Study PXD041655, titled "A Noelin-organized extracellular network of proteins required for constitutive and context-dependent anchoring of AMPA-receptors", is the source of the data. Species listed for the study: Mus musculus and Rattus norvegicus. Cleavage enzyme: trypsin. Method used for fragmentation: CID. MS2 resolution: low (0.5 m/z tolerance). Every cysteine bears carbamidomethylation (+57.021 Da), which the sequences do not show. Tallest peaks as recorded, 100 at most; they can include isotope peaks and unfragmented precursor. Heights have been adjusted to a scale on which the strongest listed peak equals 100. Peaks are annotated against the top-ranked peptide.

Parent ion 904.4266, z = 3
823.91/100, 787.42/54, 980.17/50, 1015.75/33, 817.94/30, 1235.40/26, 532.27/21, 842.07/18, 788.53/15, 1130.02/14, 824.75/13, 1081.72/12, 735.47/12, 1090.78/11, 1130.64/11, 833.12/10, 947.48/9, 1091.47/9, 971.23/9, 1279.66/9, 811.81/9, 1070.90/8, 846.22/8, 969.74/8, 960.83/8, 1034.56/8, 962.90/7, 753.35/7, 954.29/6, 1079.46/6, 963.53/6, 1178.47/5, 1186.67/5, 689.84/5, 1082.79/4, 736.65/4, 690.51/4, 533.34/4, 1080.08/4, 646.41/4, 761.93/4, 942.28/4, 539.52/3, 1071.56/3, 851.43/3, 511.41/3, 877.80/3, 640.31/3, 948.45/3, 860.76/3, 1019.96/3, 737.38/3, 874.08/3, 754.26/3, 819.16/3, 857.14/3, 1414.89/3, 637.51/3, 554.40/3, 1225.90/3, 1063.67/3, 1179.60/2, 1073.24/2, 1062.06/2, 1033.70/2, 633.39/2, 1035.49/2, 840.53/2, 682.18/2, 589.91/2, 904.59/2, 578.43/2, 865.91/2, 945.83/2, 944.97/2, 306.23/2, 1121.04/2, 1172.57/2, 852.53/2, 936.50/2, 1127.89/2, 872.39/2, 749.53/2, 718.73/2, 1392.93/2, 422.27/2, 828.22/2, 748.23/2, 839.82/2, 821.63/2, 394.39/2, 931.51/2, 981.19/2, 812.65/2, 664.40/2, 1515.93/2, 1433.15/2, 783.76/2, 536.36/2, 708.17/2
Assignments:
y2: 306.23
y4: 532.27
y5: 633.39
y7: 787.42
y8: 947.48
y9: 1034.56
y10: 1091.47
y11: 1178.47
y12: 1279.66
y12^2: 640.31
y19^2: 980.17
y20^2: 1015.75
y22^2: 1130.02
y23^2: 1186.67
y24^2: 1235.40
y24^3: 823.91
b5: 554.40
b7: 753.35
b22^2: 1090.78
y24-H2O^3: 817.94
b7-H2O: 735.47
b22-H2O^2: 1081.72
y4 13C: 533.34
b7-H2O 13C: 736.65
b7 13C: 754.26
y7 13C: 788.53
y8 13C: 948.45
y9 13C: 1035.49
y11 13C: 1179.60
ID: ELPLTQAPSAHSSITSGSCPGTPEMR
Confidence in the match: 99%
PTMs: only the fixed ones
Chemical formula: C112H183N33O41S2
Precursor mass error: -4.1 ppm
Protein: Protein TANC2 (Tanc2, A2A690)
Location: 413-438
Species: Mus musculus